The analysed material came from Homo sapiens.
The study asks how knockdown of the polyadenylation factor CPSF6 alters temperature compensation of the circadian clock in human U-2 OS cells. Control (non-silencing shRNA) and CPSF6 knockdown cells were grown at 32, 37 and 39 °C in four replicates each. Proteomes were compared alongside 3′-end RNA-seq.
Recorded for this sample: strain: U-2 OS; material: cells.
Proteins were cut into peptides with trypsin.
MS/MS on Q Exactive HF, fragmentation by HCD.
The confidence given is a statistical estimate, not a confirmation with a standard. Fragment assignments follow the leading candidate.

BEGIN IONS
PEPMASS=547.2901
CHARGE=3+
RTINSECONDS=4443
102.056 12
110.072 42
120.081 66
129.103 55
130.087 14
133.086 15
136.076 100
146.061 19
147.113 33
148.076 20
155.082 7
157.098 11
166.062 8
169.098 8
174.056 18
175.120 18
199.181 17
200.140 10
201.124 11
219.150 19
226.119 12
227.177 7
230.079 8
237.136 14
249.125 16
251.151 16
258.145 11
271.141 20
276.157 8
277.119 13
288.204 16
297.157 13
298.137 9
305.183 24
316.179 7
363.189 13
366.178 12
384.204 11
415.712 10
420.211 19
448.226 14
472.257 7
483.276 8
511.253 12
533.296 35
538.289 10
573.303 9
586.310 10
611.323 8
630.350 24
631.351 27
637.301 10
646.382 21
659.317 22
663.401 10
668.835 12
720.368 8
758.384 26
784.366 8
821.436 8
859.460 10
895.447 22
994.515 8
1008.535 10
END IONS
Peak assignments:
  110.072 H immonium
  120.081 F immonium
  129.103 y1-18
  130.087 y1-17
  136.076 Y immonium
  147.113 y1
  219.150 a2
  258.145 y5-18(2+)
  305.183 y3
  384.204 FVH internal
  420.211 y4
  483.276 b4
  533.296 y5
  646.382 y6
ID: VFVHYTGW(kyn)LLDGTK
Chance of being right: 85%
Molecular formula: C78H114N18O21
Share of listed intensity explained: 42%
Protein: Peptidyl-prolyl cis-trans isomerase FKBP4 (FKBP4, Q02790)
Species: Homo sapiens